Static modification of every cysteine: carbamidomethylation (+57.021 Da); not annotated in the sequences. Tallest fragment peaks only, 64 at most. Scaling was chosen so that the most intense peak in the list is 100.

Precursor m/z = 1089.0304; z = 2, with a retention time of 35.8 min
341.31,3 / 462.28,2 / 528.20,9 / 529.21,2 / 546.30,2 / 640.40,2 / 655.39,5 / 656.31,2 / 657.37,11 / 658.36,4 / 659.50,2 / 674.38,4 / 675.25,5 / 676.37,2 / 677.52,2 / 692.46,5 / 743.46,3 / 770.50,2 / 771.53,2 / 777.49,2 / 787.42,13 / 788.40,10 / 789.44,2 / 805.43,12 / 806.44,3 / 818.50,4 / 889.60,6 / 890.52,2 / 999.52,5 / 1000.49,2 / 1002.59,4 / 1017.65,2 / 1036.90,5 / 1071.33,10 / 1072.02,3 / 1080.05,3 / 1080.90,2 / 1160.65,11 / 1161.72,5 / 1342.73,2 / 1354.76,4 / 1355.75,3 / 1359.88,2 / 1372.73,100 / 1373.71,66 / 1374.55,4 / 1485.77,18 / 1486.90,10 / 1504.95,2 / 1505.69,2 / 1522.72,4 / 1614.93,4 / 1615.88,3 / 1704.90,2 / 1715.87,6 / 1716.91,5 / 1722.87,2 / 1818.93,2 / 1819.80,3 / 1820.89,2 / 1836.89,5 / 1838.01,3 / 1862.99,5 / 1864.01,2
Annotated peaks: y3 +PPK 341.31 | y6 +AEN 655.39 | y7 +Y 818.50 | y8 +A 889.60 | y9 +I 1002.59 | y11 +GT 1160.65 | y13 +PD 1372.73 | y14 +L 1485.77 | y14++ 743.46 | y15 +E 1614.93 | y16 +T 1715.87 | y17 +F 1862.99 | b3 +QWF 462.28 | b5 +TE 692.46 | b6 +L 805.43 | b8 +PD 1017.65 | b12 1359.88 | b13 +Y 1522.72 | b15 +AE 1722.87 | b16 +N 1836.89 | y13-H2O 1354.76 | b4-NH3 546.30 | b5-H2O 674.38 | b5-NH3 675.25 | b6-H2O 787.42 | b8-H2O 999.52 | b12-NH3 1342.73 | b15-H2O 1704.90 | b16-H2O 1818.93 | b16-NH3 1819.80 | a6 777.49 | parent-H2O++ 1080.05 | y6 iso1 656.31 | b5-NH3 iso1 676.37 | b6 iso1 806.44 | y8 iso1 890.52 | y11 iso1 1161.72 | y13 iso1 1373.71 | y14 iso1 1486.90 | y15 iso1 1615.88 | y16 iso1 1716.91 | b16-NH3 iso1 1820.89 | b16 iso1 1838.01 | y17 iso1 1864.01
Ranking:
- QWFTELPDGTIAYAENPPK (0.99)
Theoretical neutral mass: 2176.0477 Da
Explained intensity: 82%
Bonds covered: 12 of 18
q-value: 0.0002
Measured neutral mass: 2176.046 Da

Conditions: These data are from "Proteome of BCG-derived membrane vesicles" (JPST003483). This one is from Mycobacterium tuberculosis variant bovis BCG. Sample details: strain: BCG; material: membrane vesicles; extract: SDS-PAGE in-gel tryptic digest. Cleaved with trypsin. Spectra were acquired on LTQ Orbitrap Velos Pro. Fragments were measured at unit resolution, so match them within 0.5 m/z.